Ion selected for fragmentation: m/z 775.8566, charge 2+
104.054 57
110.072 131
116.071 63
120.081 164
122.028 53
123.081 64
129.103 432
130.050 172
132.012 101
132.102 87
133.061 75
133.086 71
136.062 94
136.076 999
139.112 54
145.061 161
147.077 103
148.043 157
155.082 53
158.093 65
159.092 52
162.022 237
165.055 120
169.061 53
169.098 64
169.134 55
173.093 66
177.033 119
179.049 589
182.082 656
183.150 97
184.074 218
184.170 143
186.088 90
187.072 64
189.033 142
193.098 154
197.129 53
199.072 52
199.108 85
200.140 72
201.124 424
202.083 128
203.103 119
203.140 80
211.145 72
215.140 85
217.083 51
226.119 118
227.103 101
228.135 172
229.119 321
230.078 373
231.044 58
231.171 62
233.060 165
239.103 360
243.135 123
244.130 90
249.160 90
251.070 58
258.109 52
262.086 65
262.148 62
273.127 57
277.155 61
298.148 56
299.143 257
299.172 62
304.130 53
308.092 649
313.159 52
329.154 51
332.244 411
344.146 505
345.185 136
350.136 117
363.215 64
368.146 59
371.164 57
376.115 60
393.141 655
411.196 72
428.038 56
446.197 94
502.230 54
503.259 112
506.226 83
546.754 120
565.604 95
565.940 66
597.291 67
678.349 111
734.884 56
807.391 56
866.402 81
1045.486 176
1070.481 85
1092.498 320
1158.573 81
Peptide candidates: {"NDYLADKSYIEGY": "99%"}
PTMs: none; Calculated mass: 1549.6937 Da; Mass error: +3.2 ppm; Explained intensity: 26%; Backbone bonds with an ion: 7 of 12; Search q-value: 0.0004; Taxon: Mus musculus; Stretches of unproven order: N1-D2, A5-Y9
Fragment matches: immonium Y at 136.076; y1 at 182.082; b3 at 393.141; b2 at 230.078; y2 at 239.103; y9 at 1045.486; a2 at 202.083; y3-H2O at 350.136; b9 at 1070.481; b4 at 506.226; y10 at 1158.573; b3-NH3 at 376.115; y3 at 368.146

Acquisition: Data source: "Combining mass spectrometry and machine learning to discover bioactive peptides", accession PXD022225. Sample species: Mus musculus. Take into account that no protease digestion was applied to these peptides. MS2 fragmentation method: HCD.